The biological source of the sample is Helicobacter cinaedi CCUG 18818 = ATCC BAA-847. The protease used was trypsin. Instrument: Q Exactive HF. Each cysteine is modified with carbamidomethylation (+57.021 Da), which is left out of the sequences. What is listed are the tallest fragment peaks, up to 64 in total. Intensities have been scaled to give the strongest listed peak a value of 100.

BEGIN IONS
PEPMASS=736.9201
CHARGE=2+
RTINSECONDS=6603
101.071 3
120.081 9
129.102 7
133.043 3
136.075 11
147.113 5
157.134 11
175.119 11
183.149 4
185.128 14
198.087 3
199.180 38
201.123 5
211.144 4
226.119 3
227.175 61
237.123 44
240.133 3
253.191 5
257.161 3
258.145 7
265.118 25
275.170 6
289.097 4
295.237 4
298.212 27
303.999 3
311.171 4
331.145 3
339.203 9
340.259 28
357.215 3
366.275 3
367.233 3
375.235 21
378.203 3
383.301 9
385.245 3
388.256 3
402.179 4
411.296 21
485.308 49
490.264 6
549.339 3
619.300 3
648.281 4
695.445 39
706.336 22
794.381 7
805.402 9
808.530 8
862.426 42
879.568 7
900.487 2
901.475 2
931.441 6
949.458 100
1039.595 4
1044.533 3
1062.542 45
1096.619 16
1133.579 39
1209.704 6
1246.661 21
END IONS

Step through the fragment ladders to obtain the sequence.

Precursor m/z 736.9201 at 2+ works out to 1471.826 Da neutral mass.

Here is the y series, read from the C-terminus and starting from water plus a proton (19.018):
y1 175.119: +156.101 = R
y3 375.235: +200.116 = maybe L/I + S, or T + V; order not shown
y4 490.264: +115.029 = D
y5 619.300: +129.036 = E
y6 706.336: +87.036 = S
y7 805.402: +99.066 = V
y8 862.426: +57.024 = G
y9 949.458: +87.032 = S
y10 1062.542: +113.084 = L/I
y11 1133.579: +71.037 = A
y12 1246.661: +113.082 = L/I
Remaining mass between the last y ion and MH+: 226.17 = a gap consistent with L/I + L/I

b series, N-terminal residue first, counted from a proton (1.007):
b2 227.175: +226.168 = a gap consistent with L/I + L/I
b3 340.259: +113.084 = L/I
b4 411.296: +71.037 = A

Sequence with mass gaps: <226.168>LALSGVSED<200.116>R. L is written for L/I.

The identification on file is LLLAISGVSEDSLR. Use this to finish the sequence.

- LL: calculated 226.168, observed 226.168
- SL: calculated 200.116, observed 200.116
Peptide mass: 1471.825 Da (calculated).

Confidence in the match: secure
Peak annotations: 175.119 y1, 375.235 y3, 490.264 y4, 619.300 y5, 706.336 y6, 805.402 y7, 862.426 y8, 949.458 y9, 1062.542 y10, 1133.579 y11, 1246.661 y12, 227.175 b2, 340.259 b3, 411.296 b4, 931.441 y9-H2O, 1044.533 y10-H2O, 199.180 a2, 383.301 a4, 157.134 int(LA-CO), 185.128 int(LA), 201.123 int(IS), 240.133 int(ISG-H2O), 258.145 int(ISG), 298.212 int(LLA), 357.215 int(ISGV), 385.245 int(LAIS)
Probable second peptide in the scan: TYLGCALPLPLQK [z=2] - 147.113 y1, 265.118 b2, 275.170 y2, 378.203 b3, 388.256 y3, 485.308 y4, 695.445 y6, 808.530 y7, 879.568 y8, 1039.595 y9, 1096.619 y10, 1209.704 y11